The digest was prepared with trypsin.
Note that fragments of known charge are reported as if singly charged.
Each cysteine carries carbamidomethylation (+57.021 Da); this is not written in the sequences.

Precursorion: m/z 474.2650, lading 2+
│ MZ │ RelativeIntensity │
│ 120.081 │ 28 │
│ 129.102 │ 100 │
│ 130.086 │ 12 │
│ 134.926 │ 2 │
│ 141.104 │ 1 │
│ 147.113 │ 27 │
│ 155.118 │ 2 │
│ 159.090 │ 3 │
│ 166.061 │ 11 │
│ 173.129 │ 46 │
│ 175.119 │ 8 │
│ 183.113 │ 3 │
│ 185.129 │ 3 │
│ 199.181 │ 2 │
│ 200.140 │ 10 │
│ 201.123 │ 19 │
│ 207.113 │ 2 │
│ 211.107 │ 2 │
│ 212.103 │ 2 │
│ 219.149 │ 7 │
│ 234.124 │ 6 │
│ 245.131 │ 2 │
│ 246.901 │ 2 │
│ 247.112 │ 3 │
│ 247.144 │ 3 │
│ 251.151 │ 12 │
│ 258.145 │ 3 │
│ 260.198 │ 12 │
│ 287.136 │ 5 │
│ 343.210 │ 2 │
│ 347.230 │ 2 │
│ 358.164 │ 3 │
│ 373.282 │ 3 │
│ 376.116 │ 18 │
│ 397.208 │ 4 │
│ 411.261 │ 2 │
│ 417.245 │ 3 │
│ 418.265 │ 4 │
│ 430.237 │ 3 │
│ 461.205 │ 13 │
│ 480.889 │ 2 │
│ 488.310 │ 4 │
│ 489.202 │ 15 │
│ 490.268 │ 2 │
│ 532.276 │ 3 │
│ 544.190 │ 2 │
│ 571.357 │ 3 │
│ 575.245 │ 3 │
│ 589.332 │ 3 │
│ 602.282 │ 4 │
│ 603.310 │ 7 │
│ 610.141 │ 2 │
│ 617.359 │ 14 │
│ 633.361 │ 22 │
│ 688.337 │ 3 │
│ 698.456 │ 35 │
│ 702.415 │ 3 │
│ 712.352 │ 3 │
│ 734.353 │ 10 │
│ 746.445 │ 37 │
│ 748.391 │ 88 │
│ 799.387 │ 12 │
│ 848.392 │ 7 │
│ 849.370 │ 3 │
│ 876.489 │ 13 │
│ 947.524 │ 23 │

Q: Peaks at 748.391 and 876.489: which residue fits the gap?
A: The step is 128.098; lysine (K) has residue mass 128.095 and matches it.

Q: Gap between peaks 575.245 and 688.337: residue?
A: The observed gap, 113.092, agrees with the residue mass of leucine or isoleucine (L/I), 113.084.

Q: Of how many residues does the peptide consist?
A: Length: 8 residues.

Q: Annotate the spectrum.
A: 147.113 (y1 +K); 260.198 (y2 +I); 373.282 (y3 +L); 488.310 (y4 +D); 617.359 (y5 +E); 748.391 (y6 +M); 876.489 (y7 +K); 200.140 (b2 +AK); 575.245 (b5 +MED); 688.337 (b6 +L); 129.102 (y1-H2O); 130.086 (y1-NH3); 430.237 (y7-NH3 2+); 183.113 (b2-NH3); 947.524 (precursor); 358.164 (internal-EDL); 376.116 (internal-MED); 489.202 (internal-MEDL)

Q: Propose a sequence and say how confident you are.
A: AKMEDLIK [0.99]

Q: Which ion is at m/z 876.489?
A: The peak at m/z 876.489 is assigned to y7, which represents the last 7 residues (KMEDLIK), charge 1+.

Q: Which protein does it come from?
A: Glycine--tRNA ligase (LOC118263057, A0A9R0CVK4, Spodoptera frugiperda), residues 119 to 126 (not unique: other genes encoding it, 2).

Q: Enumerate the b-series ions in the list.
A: b2, b5 and b6.